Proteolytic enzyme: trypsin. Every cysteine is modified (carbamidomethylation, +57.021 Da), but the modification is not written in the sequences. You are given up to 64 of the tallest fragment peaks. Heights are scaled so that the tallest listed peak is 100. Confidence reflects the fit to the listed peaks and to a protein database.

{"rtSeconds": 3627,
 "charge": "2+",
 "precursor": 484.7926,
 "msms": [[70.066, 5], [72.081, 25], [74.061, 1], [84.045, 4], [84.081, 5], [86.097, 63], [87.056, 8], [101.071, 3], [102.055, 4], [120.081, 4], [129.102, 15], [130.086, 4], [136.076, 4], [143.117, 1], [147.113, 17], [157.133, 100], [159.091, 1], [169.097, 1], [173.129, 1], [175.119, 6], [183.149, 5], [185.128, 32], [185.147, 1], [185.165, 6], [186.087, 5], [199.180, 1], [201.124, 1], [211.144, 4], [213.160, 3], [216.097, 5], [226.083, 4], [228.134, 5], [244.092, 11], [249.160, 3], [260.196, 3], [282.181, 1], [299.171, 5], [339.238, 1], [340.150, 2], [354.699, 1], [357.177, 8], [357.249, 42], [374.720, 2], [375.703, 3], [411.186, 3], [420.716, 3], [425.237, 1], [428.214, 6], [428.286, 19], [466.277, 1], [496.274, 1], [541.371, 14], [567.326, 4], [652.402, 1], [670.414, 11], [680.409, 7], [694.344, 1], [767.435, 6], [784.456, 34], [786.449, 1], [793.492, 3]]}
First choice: unassigned
Observed mass: 967.571 Da